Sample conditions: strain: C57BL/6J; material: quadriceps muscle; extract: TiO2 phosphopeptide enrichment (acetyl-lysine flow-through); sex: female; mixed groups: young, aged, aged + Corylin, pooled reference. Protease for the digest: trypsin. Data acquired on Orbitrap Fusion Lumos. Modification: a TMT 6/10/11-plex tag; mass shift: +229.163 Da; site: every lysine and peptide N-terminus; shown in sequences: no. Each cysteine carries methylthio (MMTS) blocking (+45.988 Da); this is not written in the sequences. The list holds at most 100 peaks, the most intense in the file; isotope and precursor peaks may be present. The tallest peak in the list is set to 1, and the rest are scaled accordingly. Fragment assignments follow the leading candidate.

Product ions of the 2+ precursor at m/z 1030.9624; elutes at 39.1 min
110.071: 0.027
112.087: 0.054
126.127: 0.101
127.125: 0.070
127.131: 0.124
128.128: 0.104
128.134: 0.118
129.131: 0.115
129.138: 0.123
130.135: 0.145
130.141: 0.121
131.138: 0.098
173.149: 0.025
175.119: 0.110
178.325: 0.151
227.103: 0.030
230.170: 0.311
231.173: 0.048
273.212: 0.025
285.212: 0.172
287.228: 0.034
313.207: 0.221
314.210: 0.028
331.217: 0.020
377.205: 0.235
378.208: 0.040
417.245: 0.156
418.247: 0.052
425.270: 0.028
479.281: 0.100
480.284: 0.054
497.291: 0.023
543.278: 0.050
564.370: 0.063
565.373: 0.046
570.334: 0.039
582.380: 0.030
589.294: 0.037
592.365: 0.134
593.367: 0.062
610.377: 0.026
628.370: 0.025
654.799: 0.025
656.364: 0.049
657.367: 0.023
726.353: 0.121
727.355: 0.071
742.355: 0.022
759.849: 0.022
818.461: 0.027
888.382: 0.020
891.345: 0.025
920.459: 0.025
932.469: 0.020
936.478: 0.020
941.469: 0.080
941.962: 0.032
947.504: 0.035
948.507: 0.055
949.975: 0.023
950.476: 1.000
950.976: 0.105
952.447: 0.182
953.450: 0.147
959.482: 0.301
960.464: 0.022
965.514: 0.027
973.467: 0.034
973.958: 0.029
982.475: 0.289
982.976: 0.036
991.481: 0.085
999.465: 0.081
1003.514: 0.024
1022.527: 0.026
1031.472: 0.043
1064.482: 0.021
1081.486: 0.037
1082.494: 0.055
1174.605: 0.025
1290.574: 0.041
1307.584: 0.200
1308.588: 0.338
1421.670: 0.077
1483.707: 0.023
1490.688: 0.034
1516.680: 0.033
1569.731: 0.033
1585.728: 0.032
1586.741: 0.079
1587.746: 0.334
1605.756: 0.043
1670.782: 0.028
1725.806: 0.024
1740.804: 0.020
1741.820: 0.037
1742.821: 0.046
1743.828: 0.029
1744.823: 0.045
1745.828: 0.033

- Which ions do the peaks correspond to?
  175.119 (y1), 417.245 (y3), 589.294 (y5), 726.353 (y6), 952.447 (y8), 1081.486 (y9), 1307.584 (y11), 377.205 (b1), 1586.741 (y14-H3PO4), 543.278 (b3-H3PO4), 656.364 (b4-H3PO4), 110.071 (imm(H)), 112.087 (imm(R-NH3)), 230.170 (whole tag), 126.127 (reporter), 127.125 (reporter), 127.131 (reporter), 128.128 (reporter), 128.134 (reporter), 129.131 (reporter), 129.138 (reporter), 130.135 (reporter), 130.141 (reporter), 131.138 (reporter), 231.173 (whole tag isotope), 378.208 (b1 isotope), 418.247 (y3 isotope), 657.367 (b4-H3PO4 isotope), 727.355 (y6 isotope), 953.450 (y8 isotope)

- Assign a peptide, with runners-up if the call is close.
  * M[Oxidation]PS[Phospho]IPEEPEHGDLER 0.99

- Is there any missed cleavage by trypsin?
  No.

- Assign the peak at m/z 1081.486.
  The peak at m/z 1081.486 comes from y9, that is, the last 9 residues (EPEHGDLER), charge 1+.